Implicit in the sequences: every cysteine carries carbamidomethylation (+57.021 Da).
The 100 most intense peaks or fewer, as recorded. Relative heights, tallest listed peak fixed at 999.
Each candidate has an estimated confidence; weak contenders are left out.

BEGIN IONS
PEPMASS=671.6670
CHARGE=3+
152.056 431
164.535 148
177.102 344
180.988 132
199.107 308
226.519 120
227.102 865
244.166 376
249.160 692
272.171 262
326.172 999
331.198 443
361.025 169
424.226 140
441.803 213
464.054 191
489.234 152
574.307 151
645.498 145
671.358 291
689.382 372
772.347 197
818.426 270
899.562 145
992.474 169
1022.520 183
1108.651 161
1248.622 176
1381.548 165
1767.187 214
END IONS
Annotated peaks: 244.166 y_2; 249.160 a_2; 326.172 int. PEV; 331.198 y_3; 489.234 int. PEVY; 689.382 y_7; 818.426 y_8; 1022.520 y_10; 1248.622 y_12
Best candidate: YLPEVYPEGFQ(+0.98)GTSLSPK, fairly high, 90%
Formula: C94H137N19O30 | Theoretical neutral mass: 2011.9779 Da | Mass error: +0.6 ppm | Explained intensity: 42% | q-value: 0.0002 | Taxon: Caenorhabditis elegans | Neutral mass: 2011.979 Da

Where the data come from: Sampled organism(s): Caenorhabditis elegans. Conditions of this sample: material: whole worm lysate, RNA bait pulldown; time: gravid adult; medium: NGM plates with E. coli HB101. The peptides result from digestion with trypsin. MS instrument: Q Exactive. Where isotope peaks gave a fragment's charge, it was converted to its singly charged m/z.